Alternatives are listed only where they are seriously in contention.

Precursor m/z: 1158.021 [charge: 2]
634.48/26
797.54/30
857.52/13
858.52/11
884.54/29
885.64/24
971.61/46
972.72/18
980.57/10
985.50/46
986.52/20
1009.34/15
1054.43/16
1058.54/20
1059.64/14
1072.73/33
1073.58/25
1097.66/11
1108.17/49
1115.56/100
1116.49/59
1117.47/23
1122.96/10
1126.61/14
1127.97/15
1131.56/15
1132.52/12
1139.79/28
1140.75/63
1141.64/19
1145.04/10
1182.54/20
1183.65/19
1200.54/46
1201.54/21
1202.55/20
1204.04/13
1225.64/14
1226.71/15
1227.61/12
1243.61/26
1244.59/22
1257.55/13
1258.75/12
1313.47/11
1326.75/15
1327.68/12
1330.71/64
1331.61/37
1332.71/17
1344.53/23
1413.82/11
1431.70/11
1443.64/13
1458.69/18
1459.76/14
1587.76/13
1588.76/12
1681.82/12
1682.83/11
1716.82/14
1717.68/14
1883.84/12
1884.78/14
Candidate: VAELE(+57.02)EEQSQGSSSYSDWVK (30%); or VAE(+57.02)LEEEQSQGSSSYSDWVK (20%); or (+57.02)-VAELEEEQSQGSSSYSDWVK (15%); or none of these (35%)
Positional isomers that this scan does not fully resolve.
Observed mass: 2314.027 Da
Identified fragments for the first candidate:
y(10) 1115.56
y(12) 1330.71
y(10) M+1 1116.49
b(8) 985.50
y(8) 971.61
b(10) 1200.54
y(12) M+1 1331.61
b(9) 1072.73
y(6) 797.54
y(7) 884.54
y(11) 1243.61
y(5) 634.48
b(9) M+1 1073.58
b(12) 1344.53
y(11) M+1 1244.59
b(10) M+1 1201.54
y(9) 1058.54
b(8) M+1 986.52
b(10)-H2O 1182.54
y(13) 1458.69
y(8) M+1 972.72
b(9)-H2O 1054.43
b(12)-H2O 1326.75
y(11)-NH3 1226.71
y(11)-H2O 1225.64
y(9) M+1 1059.64
y(13) M+1 1459.76
y(15) 1716.82
b(17) M+1 1884.78
y(15) M+1 1717.68
y(14) 1587.76
b(11) 1257.55
b(7) 857.52
b(11) M+1 1258.75
b(17) 1883.84
y(14) M+1 1588.76
b(15) 1681.82
y(11)-NH3 M+1 1227.61
y(10)-H2O 1097.66
b(15) M+1 1682.83
b(13)-H2O 1413.82
b(13) 1431.70

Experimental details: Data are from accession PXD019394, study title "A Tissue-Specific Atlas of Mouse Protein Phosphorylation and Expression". The sample derives from Mus musculus. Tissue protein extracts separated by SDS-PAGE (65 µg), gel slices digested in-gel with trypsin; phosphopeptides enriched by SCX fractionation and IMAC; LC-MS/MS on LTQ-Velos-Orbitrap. The sample: run type: fraction series; material: brain; extract: whole proteome, in-gel tryptic digest; fraction: 1. For digestion, trypsin was used. Tandem mass spectra were obtained by CID. Fragment masses are of low resolution, good to about 0.5 m/z.